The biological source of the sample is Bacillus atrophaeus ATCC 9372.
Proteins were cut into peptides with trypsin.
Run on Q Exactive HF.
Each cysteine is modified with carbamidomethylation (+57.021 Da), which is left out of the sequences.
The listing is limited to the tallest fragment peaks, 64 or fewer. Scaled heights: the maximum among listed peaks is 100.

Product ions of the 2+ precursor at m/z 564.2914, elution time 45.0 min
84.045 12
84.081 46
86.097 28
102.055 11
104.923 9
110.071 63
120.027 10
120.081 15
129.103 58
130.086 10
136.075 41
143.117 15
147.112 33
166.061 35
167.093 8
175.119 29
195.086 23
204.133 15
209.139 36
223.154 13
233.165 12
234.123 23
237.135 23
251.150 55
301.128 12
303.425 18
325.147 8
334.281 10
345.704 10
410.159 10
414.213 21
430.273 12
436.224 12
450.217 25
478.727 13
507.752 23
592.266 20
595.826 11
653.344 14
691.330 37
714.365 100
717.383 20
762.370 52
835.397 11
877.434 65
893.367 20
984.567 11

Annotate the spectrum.
m/z 84.05: Q-NH3 immonium
m/z 86.10: L/I immonium
m/z 110.07: H immonium
m/z 136.08: Y immonium
m/z 175.12: y1
m/z 223.15: a2
m/z 251.15: b2
m/z 414.21: b3
m/z 507.75: y7^2
m/z 714.37: y5
m/z 877.43: y6

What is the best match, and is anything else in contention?
IHYPQQWR
Confidence in the match: confident

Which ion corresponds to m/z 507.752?
Peak at m/z 507.752, assigned y7^2: the last 7 residues (HYPQQWR), charge 2+.

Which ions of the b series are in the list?
b2 and b3.

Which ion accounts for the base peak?
The m/z 714.365 peak is y5, meaning the last 5 residues (PQQWR), charge 1+.

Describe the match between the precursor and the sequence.
Theoretical m/z = 564.2909, thus error = +0.9 ppm.